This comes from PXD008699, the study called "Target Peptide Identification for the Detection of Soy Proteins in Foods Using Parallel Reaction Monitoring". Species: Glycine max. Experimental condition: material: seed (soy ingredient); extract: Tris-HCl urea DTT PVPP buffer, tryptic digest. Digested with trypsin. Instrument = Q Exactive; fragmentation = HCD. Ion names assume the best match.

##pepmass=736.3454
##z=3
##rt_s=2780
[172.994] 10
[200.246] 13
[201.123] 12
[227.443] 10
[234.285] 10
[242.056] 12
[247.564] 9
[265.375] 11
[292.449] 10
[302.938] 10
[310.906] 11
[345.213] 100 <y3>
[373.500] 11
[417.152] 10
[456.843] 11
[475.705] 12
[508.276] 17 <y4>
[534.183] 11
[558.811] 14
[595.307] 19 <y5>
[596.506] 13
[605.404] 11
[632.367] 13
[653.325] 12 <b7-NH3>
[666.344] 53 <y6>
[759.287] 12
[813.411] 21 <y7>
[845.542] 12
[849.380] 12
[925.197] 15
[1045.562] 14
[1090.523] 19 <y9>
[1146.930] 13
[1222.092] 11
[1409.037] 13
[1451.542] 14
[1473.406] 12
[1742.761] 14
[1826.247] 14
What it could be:
  NTGNLLGVC[Carbamidomethyl]GMNYFASYPTK: fairly high, 90%
Molecular formula: C97H147N25O30S2; Monoisotopic mass: 2206.0187 Da; Precursor mass error: -2.0 ppm; Bonds covered: 6 of 19; Residues the ladder does not order: N1-M11, N12-Y13, P18-K20